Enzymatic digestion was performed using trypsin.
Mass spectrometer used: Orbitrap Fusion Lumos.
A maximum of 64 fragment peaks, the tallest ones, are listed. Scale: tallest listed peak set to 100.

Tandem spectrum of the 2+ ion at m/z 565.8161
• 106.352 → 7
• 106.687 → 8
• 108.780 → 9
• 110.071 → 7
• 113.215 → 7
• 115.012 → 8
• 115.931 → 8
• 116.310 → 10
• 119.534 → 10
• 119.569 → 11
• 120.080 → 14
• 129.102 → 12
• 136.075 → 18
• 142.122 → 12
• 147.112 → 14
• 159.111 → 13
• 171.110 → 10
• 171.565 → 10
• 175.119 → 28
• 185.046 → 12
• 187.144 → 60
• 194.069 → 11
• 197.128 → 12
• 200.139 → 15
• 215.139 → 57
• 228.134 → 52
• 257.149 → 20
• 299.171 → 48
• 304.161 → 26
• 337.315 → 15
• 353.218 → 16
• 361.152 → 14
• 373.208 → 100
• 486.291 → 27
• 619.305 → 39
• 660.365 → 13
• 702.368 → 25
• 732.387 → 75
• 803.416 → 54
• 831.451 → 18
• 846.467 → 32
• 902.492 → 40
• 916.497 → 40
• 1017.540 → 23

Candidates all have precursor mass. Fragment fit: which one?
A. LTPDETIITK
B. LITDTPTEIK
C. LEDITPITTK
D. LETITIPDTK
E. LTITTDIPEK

Choice E (LTITTDIPEK).

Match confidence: very strong, 99%
Matched peaks:
| m/z | ion |
|---|---|
| 129.102 | y(1)-H2O |
| 147.112 | y(1) |
| 187.144 | a(2) |
| 197.128 | b(2)-H2O |
| 215.139 | b(2) |
| 373.208 | y(3) |
| 486.291 | y(4) |
| 702.368 | y(6) |
| 803.416 | y(7) |
| 916.497 | y(8) |
| 1017.540 | y(9) |